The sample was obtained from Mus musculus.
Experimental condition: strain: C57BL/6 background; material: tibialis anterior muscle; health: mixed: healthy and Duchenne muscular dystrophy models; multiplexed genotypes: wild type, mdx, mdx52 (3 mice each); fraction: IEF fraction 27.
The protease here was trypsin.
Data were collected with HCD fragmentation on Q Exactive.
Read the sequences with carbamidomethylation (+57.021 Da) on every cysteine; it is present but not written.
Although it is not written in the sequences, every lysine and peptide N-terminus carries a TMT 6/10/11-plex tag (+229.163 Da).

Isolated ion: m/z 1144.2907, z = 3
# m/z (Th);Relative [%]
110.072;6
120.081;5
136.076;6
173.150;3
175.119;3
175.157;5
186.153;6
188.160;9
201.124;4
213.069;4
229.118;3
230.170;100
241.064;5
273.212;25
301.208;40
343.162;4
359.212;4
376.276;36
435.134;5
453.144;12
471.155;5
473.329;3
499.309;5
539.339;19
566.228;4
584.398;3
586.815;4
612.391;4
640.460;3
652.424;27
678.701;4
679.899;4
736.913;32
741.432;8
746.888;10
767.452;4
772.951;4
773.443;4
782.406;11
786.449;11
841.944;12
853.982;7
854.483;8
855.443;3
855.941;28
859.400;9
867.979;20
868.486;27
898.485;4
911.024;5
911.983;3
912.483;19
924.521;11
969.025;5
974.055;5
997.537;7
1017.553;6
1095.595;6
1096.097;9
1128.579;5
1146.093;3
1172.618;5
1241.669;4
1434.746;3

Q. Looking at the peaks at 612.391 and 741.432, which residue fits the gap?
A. Here the gap is 129.041, a match for glutamate (E) with its residue mass of 129.043.

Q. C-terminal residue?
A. Residue: lysine (K).

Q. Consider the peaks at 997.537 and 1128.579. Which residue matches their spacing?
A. The gap amounts to 131.042; the matching residue is methionine (M) at residue mass 131.040.

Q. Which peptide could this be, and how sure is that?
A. APTIEQMKDVYIVQDLMETDLYK
Chance of being right: 99%

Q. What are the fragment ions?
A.
mz,ion
376.276,y1
539.339,y2
652.424,y3
767.452,y4
997.537,y6
1128.579,y7
1241.669,y8
301.208,b1
499.309,b3
612.391,b4
741.432,b5
736.913,b9++
786.449,b10++
867.979,b11++
924.521,b12++
974.055,b13++
1095.595,b15++
273.212,a1
584.398,a4
201.124,internal DL-CO
229.118,internal DL
343.162,internal VQD
136.076,imm(Y)
230.170,whole tag
868.486,b11++ isotope
1096.097,b15++ isotope